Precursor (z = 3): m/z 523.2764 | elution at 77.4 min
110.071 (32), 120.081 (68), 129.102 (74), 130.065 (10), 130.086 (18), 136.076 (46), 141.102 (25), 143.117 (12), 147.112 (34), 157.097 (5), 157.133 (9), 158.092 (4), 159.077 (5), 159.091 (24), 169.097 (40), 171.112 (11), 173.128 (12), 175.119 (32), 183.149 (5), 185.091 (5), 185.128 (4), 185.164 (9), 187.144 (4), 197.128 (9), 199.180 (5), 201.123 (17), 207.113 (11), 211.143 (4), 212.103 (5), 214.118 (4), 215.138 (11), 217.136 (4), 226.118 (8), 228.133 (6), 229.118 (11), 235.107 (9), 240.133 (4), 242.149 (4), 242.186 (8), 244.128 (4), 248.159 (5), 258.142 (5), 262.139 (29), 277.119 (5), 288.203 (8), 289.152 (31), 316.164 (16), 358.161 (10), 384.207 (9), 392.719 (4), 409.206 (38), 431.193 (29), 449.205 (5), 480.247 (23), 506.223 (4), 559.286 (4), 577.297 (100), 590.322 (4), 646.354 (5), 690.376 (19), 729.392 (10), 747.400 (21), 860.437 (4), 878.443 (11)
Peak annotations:
  147.11 y1 +K
  262.14 y2 +D
  409.21 y3 +F
  480.25 y4 +A
  577.30 y5 +P
  289.15 y5++
  690.38 y6 +L
  242.19 b2 +IK
  646.35 b5 +FEQ
  747.40 b6 +T
  878.44 b7 +M
  129.10 y1-H2O
  130.09 y1-NH3
  244.13 y2-H2O
  559.29 y5-H2O
  729.39 b6-H2O
  860.44 b7-H2O
  141.10 int(PA-CO)
  169.10 int(PA)
  183.15 int(LP-CO)
  211.14 int(LP)
  277.12 int(FE)
  316.16 int(PAF)
  431.19 int(PAFD)
  506.22 int(FEQT)
  120.08 F immonium
Match: IKFEQTMLPAFDK, secure, 99%
PTMs: none
Molecular formula: C73H114N16O20S
Calculated mass: 1566.8116 Da
Precursor mass error: -2.7 ppm
Explained intensity: 62%
Bond coverage: 9 of 12
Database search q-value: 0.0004
Species: Phaeocystis antarctica
Stretches of unproven order: I1-K2, F3-Q5

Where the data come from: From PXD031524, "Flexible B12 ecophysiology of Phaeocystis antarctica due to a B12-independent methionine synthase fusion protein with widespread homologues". Organism: Phaeocystis antarctica. enzyme=trypsin. The spectra were recorded on Q Exactive.